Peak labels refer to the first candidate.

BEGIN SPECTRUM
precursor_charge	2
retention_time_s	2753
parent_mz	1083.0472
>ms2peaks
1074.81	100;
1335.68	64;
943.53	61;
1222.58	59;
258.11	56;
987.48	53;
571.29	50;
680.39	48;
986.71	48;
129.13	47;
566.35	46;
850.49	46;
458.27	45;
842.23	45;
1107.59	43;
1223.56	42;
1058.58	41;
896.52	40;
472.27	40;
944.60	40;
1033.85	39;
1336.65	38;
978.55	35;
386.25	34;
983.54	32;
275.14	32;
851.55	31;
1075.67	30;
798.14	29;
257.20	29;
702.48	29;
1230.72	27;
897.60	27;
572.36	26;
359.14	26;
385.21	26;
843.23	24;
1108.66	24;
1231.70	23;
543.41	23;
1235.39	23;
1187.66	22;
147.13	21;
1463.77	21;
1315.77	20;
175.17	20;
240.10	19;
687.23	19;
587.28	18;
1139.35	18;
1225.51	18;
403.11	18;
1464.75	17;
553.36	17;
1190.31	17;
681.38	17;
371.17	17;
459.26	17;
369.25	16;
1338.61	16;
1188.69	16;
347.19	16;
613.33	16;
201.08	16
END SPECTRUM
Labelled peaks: 129.13: y1-H2O+, 147.13: y1+, 201.08: b2+, 257.20: y2-H2O+, 275.14: y2+, 385.21: y3-H2O+, 386.25: y3-NH3+, 458.27: b4+, 459.26: b4+ isotope, 543.41: a5+, 553.36: b5-H2O+, 566.35: y4+, 571.29: b5+, 680.39: y5+, 681.38: y5+ isotope, 702.48: b6+, 798.14: y13++, 850.49: y7+, 851.55: y7+ isotope, 943.53: b8+, 944.60: b8+ isotope, 978.55: y8+, 1033.85: y17++, 1058.58: b9+, 1107.59: y9+, 1108.66: y9+ isotope, 1187.66: b10+, 1188.69: b10+ isotope, 1222.58: y10+, 1223.56: y10+ isotope, 1315.77: b11+, 1335.68: y11+, 1336.65: y11+ isotope, 1463.77: y12+, 1464.75: y12+ isotope
Leading candidate: VTEQLMKLDEQGLNYQQK [0.99]
Error: -1.6 ppm
Explained intensity: 58%
Bonds covered: 14 of 17
From protein: Signal-induced proliferation-associated 1-like protein 1 (Sipa1l1, Q8C0T5)
Location: 595-612
Organism: Mus musculus
Residues the ladder does not order: E3-Q4, G12-L13, Y15-Q16

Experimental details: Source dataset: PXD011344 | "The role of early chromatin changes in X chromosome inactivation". The sample under study is from Mus musculus. Recorded for this sample: strain: TX1072 female embryonic stem cell line or derived clone; material: embryonic stem cell nuclear extract; extract: anti-FLAG immunoprecipitation, on-bead digest. enzyme=trypsin. Recorded with HCD fragmentation (instrument: Orbitrap Fusion). Fragments were measured at unit resolution, so match them within 0.5 m/z.